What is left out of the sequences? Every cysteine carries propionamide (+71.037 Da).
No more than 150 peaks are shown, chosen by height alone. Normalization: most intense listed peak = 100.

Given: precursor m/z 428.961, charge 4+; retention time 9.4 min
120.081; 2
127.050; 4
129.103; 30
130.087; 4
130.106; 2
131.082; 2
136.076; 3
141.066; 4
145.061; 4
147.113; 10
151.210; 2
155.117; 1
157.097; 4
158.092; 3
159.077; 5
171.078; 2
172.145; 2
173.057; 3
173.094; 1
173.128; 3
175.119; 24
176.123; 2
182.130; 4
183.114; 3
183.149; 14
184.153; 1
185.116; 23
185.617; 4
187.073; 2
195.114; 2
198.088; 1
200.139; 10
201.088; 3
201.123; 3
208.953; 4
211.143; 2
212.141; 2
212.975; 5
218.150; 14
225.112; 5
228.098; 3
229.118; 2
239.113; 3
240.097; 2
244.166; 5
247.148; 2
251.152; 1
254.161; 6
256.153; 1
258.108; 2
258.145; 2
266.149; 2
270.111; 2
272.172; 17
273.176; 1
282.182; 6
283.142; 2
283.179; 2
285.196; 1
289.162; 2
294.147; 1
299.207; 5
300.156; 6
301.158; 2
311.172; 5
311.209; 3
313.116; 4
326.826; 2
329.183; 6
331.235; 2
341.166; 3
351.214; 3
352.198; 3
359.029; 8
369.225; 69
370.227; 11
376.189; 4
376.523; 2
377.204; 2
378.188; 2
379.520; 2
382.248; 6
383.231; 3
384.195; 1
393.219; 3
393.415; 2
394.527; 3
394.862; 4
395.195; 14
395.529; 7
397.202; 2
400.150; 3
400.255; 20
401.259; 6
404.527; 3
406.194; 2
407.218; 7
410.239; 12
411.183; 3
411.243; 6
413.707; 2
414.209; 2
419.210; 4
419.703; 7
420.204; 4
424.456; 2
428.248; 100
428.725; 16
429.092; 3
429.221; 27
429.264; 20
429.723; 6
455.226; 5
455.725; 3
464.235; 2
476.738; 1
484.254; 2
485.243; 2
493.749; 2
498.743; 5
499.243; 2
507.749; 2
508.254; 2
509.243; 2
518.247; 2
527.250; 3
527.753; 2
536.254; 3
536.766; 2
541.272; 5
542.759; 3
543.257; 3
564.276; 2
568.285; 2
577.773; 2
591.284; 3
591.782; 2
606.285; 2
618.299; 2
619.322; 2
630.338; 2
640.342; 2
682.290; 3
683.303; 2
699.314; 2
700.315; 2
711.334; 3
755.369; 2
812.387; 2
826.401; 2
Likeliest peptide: RPKEEDATSGTGDPPR [0.99]
Monoisotopic mass: 1711.8125 Da
Share of listed intensity explained: 28%
Backbone bonds with an ion: 13 of 15
Protein: Ubiquitin carboxyl-terminal hydrolase (USP5, F1N3P2)
Residues: 78-93
Protein's organism: Bos taurus
Neutral mass: 1711.815 Da
Peaks accounted for:
m/z 158.092: y1-NH3
m/z 175.119: y1
m/z 176.123: y1 isotope
m/z 185.116: y3++
m/z 185.617: y3++ isotope
m/z 247.148: b4-H2O++
m/z 254.161: b2
m/z 256.153: b4++
m/z 270.111: internal GDP
m/z 272.172: y2
m/z 273.176: y2 isotope
m/z 341.166: y7-H2O++
m/z 351.214: y3-H2O
m/z 352.198: y3-NH3
m/z 369.225: y3
m/z 370.227: y3 isotope
m/z 378.188: b6++
m/z 413.707: b7++
m/z 414.209: b7++ isotope
m/z 424.456: precursor-H2O++++
m/z 455.226: b8-H2O++
m/z 455.725: b8-H2O++ isotope
m/z 464.235: b8++
m/z 484.254: y4
m/z 498.743: b9-H2O++
m/z 499.243: b9-H2O++ isotope
m/z 507.749: b9++
m/z 508.254: b9++ isotope
m/z 527.250: b10-H2O++
m/z 527.753: b10-H2O++ isotope
m/z 536.254: b10++
m/z 541.272: y5
m/z 577.773: b11-H2O++
m/z 606.285: b12-H2O++
m/z 640.342: b5
m/z 755.369: b6
m/z 826.401: b7

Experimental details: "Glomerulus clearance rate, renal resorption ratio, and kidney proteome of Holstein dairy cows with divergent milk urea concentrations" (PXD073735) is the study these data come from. organism=Bos taurus. Sample conditions: strain: German Holstein; material: kidney cortex and medulla; medium: total mixed ration, 15% crude protein. Protease used: trypsin. Acquisition instrument: Q Exactive HF.